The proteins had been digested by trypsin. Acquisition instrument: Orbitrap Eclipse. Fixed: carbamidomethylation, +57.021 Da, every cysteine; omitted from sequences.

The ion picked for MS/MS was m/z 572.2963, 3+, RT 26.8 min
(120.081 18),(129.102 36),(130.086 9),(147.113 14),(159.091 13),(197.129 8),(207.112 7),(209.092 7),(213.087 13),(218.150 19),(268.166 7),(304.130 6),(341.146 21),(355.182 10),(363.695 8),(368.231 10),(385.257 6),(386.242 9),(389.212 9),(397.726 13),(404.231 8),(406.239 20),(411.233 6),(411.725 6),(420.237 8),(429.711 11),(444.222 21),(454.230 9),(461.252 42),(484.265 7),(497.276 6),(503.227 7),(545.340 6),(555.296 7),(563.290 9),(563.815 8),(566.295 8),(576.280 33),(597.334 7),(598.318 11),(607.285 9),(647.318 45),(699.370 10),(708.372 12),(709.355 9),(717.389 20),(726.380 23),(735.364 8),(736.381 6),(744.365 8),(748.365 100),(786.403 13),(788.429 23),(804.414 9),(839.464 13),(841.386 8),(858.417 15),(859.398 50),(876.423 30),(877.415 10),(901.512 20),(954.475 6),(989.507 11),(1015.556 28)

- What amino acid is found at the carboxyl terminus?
  Lysine, i.e. K.

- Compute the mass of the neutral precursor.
  1713.867 Da, obtained as 3 × (m/z − 1.00728).

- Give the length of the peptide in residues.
  Residue count: 15.

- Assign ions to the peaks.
  y1 +K 147.113, y2 +A 218.150, y3 +W 404.231, y4 +G 461.252, y5 +D 576.280, y6 +A 647.318, y7 +T 748.365, y8 +Q 876.423, y9 +L 989.507, b2++ +KK 129.102, b3 +E 386.242, b5 +PD 598.318, b6 +Q 726.380, b6++ 363.695, b7 +L 839.464, b7++ 420.237, b8++ +Q 484.265, y1-NH3 130.086, y4-NH3 444.222, y8-H2O 858.417, y8-NH3 859.398, y8-H2O++ 429.711, b3-H2O 368.231, b6-H2O 708.372, b6-NH3 709.355, b6-NH3++ 355.182, b7-H2O++ 411.233, b7-NH3++ 411.725, precursor-H2O+++ 566.295, internal PD 213.087, internal PDQ 341.146, internal PDQL 454.230, imm W 159.091

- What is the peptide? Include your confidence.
  KKEPDQLQTADGWAK
P(correct): 0.99